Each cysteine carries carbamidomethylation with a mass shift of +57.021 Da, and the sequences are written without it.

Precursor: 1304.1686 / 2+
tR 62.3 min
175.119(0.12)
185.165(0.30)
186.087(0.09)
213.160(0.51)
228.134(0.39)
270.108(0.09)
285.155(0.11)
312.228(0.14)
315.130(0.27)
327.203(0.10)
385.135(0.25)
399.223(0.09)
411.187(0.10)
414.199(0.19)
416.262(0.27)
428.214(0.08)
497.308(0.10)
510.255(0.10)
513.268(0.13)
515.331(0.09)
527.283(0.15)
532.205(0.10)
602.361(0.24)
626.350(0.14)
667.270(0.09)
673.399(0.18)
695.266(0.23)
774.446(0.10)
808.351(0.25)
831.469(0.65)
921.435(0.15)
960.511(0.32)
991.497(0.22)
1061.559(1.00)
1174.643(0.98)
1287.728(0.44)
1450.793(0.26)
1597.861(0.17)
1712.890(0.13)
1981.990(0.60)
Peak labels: 175.119 = y1 +R | 416.262 = y3 +LQ | 515.331 = y4 +V | 602.361 = y5 +S | 673.399 = y6 +A | 774.446 = y7 +T | 831.469 = y8 +G | 960.511 = y9 +E | 1061.559 = y10 +T | 1174.643 = y11 +I | 1287.728 = y12 +I | 1450.793 = y13 +Y | 1597.861 = y14 +F | 1712.890 = y15 +D | 1981.990 = y18 +PGD | 991.497 = y18++ | 213.160 = b2 +IV | 312.228 = b3 +V | 497.308 = b5 +QG | 626.350 = b6 +E | 185.165 = a2 | 186.087 = internal QG | 228.134 = internal VQ | 270.108 = internal PGD | 285.155 = internal VQG | 315.130 = internal QGE | 327.203 = internal VVQ | 385.135 = internal PGDD | 414.199 = internal VQGE | 532.205 = internal PGDDF | 695.266 = internal PGDDFY
Peptide: IVVQGEPGDDFYIITEGTASVLQR (confident, 99%)
Modified residues: none
Chemical formula: C116H183N29O39
Calculated mass: 2606.3228 Da
Precursor error: -0.1 ppm
Explained intensity: 89%
Bond coverage: 18 of 23
Source protein: cAMP-dependent protein kinase type I-beta regulatory subunit (PRKAR1B, P31321)
Species: Homo sapiens
Order not fixed by the main ion series: I1-V2, Q4-G5, P7-D9, L22-Q23

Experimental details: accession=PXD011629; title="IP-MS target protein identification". Experimental condition: material: SDS-PAGE gel band of immunoprecipitate; treatment: immunoprecipitation with monoclonal antibody; extract: antibody pull-down, in-gel digest. The protease here was trypsin. Fragmented by HCD.